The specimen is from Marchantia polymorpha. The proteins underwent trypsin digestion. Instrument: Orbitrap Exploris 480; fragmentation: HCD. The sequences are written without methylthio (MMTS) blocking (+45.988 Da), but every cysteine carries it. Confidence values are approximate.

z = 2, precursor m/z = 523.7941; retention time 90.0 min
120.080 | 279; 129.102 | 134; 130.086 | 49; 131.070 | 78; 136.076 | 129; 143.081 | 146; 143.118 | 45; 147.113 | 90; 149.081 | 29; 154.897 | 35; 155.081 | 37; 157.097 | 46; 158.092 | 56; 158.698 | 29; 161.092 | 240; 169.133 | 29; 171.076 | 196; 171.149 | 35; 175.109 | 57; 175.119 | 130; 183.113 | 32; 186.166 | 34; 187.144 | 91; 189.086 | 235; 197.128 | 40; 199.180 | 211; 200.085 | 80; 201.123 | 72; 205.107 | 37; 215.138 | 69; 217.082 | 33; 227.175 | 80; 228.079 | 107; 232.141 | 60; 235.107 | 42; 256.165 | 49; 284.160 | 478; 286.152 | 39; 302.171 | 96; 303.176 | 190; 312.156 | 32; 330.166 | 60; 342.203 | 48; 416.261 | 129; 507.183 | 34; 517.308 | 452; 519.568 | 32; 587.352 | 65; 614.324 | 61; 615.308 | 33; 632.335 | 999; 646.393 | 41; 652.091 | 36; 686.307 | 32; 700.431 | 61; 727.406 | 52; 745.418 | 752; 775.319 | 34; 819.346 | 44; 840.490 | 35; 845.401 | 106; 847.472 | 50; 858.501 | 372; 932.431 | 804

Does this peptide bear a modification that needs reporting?
No, none to report.

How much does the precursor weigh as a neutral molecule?
1045.574 Da. Working: subtract the proton mass 1.00728 from the m/z, then multiply by 2.

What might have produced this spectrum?
STLLDTLAGR
How sure: highly likely

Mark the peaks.
158.09: y1-NH3, 161.09: a2, 171.08: b2-H2O, 175.12: y1, 187.14: int TL-CO, 189.09: b2, 197.13: int TL-H2O, 199.18: int LL-CO, 215.14: int TL, 217.08: int DT, 227.18: int LL, 232.14: y2, 284.16: b3-H2O, 286.15: y3-NH3, 302.17: b3, 303.18: y3, 312.16: int LDT-H2O, 330.17: int LDT, 342.20: int LLD, 416.26: y4, 517.31: y5, 614.32: y6-H2O, 615.31: y6-NH3, 632.34: y6, 727.41: y7-H2O, 745.42: y7, 840.49: y8-H2O, 858.50: y8